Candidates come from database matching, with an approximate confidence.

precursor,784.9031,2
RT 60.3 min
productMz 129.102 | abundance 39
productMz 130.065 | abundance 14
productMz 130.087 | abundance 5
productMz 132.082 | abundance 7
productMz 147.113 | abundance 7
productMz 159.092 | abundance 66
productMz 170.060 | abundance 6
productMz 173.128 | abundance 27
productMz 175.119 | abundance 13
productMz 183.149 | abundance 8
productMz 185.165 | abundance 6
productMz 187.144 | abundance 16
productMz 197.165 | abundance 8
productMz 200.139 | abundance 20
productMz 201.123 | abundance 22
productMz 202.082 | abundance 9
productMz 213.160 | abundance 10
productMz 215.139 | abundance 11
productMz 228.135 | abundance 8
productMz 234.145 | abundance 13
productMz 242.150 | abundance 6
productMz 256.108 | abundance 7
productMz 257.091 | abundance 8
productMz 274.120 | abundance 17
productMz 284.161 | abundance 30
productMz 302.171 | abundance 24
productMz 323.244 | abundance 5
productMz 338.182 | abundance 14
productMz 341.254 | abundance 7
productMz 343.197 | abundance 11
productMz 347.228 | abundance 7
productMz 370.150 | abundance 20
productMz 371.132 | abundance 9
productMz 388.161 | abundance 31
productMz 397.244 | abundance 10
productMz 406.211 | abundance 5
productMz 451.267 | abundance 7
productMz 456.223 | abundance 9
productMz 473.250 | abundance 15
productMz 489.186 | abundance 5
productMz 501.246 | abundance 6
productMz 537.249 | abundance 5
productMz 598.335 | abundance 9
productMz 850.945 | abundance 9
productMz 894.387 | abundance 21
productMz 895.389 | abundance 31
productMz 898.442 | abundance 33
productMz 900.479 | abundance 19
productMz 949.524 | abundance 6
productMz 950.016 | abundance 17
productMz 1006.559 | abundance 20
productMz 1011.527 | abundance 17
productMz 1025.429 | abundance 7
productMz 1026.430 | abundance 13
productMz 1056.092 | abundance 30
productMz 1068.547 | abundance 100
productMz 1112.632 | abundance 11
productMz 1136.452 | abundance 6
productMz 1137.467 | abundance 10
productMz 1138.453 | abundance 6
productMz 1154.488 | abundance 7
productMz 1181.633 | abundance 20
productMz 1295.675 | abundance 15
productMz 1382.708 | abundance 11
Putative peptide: WSNIGLDGQFIYR
Probability: 90%
Molecular formula: C73H105N19O20 | Monoisotopic mass: 1567.7783 Da | Precursor mass error: +8.5 ppm | Share of listed intensity explained: 41% | Backbone bonds with an ion: 10 of 12 | Protein: Nidogen (PSYICH_LOCUS5710, A0A9P0GBN4) | Location: 231-243 | Species: Psylliodes chrysocephalus | Order not fixed by the main ion series: D7-Q9
Peak labels: 159.092 imm W; 175.119 y1; 256.108 b2-H2O; 274.120 b2; 338.182 y2; 370.150 b3-H2O; 371.132 b3-NH3; 388.161 b3; 451.267 y3; 473.250 a4; 501.246 b4; 598.335 y4; 898.442 y7; 1011.527 y8; 1068.547 y9; 1181.633 y10; 1295.675 y11; 1382.708 y12

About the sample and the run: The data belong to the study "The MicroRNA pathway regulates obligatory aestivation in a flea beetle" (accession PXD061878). Sample species: Psylliodes chrysocephalus. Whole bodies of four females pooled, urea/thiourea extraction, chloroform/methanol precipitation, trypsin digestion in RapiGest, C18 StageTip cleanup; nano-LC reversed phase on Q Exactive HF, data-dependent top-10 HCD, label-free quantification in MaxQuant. Experimental condition: material: whole body, adult females (pool of 4). enzyme=trypsin. Fragmentation was carried out by HCD.